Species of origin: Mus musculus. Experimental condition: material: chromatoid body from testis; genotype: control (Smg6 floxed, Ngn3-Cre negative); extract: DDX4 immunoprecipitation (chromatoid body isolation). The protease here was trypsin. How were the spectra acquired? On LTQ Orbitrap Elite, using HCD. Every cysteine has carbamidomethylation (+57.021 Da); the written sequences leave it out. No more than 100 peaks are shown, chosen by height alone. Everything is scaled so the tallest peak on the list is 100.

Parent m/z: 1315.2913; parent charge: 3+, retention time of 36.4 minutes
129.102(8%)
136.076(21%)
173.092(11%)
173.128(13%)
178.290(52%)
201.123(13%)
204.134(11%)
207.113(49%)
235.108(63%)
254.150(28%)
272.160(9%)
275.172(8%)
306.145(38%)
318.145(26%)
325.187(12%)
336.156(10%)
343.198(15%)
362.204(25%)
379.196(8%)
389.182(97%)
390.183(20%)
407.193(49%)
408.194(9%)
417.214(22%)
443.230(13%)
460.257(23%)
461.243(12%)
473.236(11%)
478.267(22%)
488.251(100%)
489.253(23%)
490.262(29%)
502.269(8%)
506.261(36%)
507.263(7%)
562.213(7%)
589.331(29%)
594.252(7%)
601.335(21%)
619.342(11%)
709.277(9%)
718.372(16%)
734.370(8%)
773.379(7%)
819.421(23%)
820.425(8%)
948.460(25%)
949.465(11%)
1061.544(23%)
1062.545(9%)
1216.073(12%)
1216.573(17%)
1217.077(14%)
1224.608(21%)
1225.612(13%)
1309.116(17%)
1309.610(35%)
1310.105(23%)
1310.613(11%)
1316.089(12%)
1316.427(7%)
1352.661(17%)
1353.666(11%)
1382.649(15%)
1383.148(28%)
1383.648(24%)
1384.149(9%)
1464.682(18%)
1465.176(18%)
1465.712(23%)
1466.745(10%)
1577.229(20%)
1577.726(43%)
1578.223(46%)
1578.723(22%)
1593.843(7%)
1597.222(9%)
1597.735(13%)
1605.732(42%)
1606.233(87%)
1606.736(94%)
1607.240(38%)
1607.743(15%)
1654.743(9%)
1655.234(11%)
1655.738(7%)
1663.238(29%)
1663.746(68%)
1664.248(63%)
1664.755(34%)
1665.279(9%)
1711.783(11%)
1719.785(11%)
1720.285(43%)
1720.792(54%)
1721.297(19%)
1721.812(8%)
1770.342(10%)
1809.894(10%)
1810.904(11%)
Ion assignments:
204.134 → y2 +GK
275.172 → y3 +A
362.204 → y4 +S
490.262 → y5 +Q
589.331 → y6 +V
718.372 → y7 +E
819.421 → y8 +T
948.460 → y9 +E
1061.544 → y10 +L
1224.608 → y11 +Y
1352.661 → y12 +Q
1593.843 → y14 +KL
1216.073 → y21^2
1309.116 → y22^2 +W
1382.649 → y23^2 +F
1577.229 → y26^2 +PEY
1605.732 → y27^2 +G
1663.238 → y28^2 +D
1719.785 → y29^2 +I
235.108 → b2 +AY
306.145 → b3 +A
407.193 → b4 +T
506.261 → b5 +V
619.342 → b6 +I
734.370 → b7 +D
129.102 → y1-H2O
173.092 → y4-NH3^2
473.236 → y5-NH3
1597.222 → y27-NH3^2
1654.743 → y28-NH3^2
389.182 → b4-H2O
488.251 → b5-H2O
601.335 → b6-H2O
773.379 → b8-H2O
207.113 → a2
379.196 → a4
478.267 → a5
1309.610 → parent-NH3^3
173.128 → int TV-CO
201.123 → int TV
254.150 → int ATV-H2O
272.160 → int ATV
318.145 → int YAT-H2O
336.156 → int YAT
136.076 → imm(Y)
390.183 → b4-H2O iso1
408.194 → b4 iso1
489.253 → b5-H2O iso1
507.263 → b5 iso1
820.425 → y8 iso1
949.465 → y9 iso1
1062.545 → y10 iso1
1216.573 → y21^2 iso1
1217.077 → y21^2 iso2
1225.612 → y11 iso1
1353.666 → y12 iso1
1383.148 → y23^2 iso1
1383.648 → y23^2 iso2
1384.149 → y23^2 iso3
1577.726 → y26^2 iso1
1578.223 → y26^2 iso2
1578.723 → y26^2 iso3
1597.735 → y27-NH3^2 iso1
1606.233 → y27^2 iso1
1606.736 → y27^2 iso2
1607.240 → y27^2 iso3
1655.234 → y28-NH3^2 iso1
1655.738 → y28-NH3^2 iso2
1663.746 → y28^2 iso1
1664.248 → y28^2 iso2
1664.755 → y28^2 iso3
1720.285 → y29^2 iso1
1720.792 → y29^2 iso2
1721.297 → y29^2 iso3
Potential peptides: {"AYATVIDGPEYFWCQFADSEKLQYLETEVQSAGK": 0.90}
Mods: only the fixed ones
Calculated monoisotopic mass: 3942.8298 Da
Precursor error: +5.6 ppm
Intensity explained: 84%
Bond coverage: 22 of 33
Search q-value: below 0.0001
Organism: Mus musculus
Order not fixed by the main ion series: A1-Y2, P9-Y11, C14-E20, K21-L22, G33-K34